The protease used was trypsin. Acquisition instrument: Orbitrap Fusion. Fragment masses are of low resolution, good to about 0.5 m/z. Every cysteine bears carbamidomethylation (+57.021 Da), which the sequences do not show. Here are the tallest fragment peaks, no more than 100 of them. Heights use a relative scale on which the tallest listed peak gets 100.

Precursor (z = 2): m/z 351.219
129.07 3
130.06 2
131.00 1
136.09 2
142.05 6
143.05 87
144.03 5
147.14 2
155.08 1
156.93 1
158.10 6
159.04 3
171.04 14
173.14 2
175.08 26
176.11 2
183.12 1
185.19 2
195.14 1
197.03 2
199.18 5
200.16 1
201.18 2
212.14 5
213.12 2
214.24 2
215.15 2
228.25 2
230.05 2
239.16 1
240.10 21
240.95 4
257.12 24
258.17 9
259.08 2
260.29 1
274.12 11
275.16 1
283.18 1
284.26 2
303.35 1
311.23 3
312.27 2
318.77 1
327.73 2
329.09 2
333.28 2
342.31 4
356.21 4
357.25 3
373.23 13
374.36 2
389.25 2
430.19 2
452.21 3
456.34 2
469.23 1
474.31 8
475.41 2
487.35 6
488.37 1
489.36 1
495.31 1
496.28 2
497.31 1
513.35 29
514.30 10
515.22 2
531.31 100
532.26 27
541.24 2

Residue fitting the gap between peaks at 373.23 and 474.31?
The match is threonine (T): gap 101.08, residue mass 101.05.

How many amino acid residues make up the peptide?
7 residues.

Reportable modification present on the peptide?
No modifications to list.

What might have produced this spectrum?
GLGTVVR
Confidence: very strong, 98%

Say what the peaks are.
| m/z | ion |
|---|---|
| 143.05 | a(2)+ |
| 158.10 | y(1)-NH3+ |
| 171.04 | b(2)+ |
| 175.08 | y(1)+ |
| 228.25 | b(3)+ |
| 257.12 | y(2)-NH3+ or y(5)-H2O++ |
| 274.12 | y(2)+ |
| 311.23 | b(4)-H2O+ |
| 329.09 | b(4)+ |
| 356.21 | y(3)-NH3+ |
| 373.23 | y(3)+ |
| 374.36 | y(3)+ iso1 |
| 474.31 | y(4)+ |
| 475.41 | y(4)+ iso1 |
| 513.35 | y(5)-H2O+ |
| 531.31 | y(5)+ |
| 532.26 | y(5)+ iso1 |

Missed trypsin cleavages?
There are none.

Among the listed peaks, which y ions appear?
y1, y2, y3, y4 and y5.

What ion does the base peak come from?
The ion y(5)+ accounts for m/z 531.31: the last 5 residues (GTVVR), charge 1+.